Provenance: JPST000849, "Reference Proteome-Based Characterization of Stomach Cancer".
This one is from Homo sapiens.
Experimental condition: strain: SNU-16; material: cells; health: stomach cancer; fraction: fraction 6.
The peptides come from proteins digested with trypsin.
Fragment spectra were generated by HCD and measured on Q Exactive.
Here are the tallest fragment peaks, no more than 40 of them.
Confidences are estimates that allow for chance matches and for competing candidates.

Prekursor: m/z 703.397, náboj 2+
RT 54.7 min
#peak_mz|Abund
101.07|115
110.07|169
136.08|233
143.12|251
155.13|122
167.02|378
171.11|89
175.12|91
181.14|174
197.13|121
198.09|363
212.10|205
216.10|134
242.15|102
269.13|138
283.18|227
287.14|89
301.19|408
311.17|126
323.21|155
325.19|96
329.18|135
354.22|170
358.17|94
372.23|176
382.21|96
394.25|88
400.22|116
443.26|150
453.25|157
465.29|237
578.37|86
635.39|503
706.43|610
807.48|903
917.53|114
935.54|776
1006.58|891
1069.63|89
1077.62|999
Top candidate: GTGIAAQTAGIAAAAR(+6.02)
Posterior probability: 0.99
Explained intensity: 78% | Bonds covered: 12 of 15 | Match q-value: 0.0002 | Protein match: Small ribosomal subunit protein uS11m (MRPS11, P82912) | Protein's organism: Homo sapiens | Observed mass: 1404.779 Da | Residues the ladder does not order: G1-G3
Interpreted peaks:
y_1	181.14
y_3	323.21
y_4	394.25
y_5	465.29
y_6	578.37
y_7	635.39
y_8	706.43
y_9	807.48
y_10	935.54
y_11	1006.58
y_12	1077.62
b_3	216.10
b_4	329.18
b_5	400.22
y_10-18	917.53
b_3-18	198.09
b_4-18	311.17
b_5-18	382.21
b_6-18	453.25
a_4	301.19
a_5	372.23
int(GI-28)	143.12
int(GI)	171.11
int(GIA)	242.15
int(QTAG)	358.17
immonium Q	101.07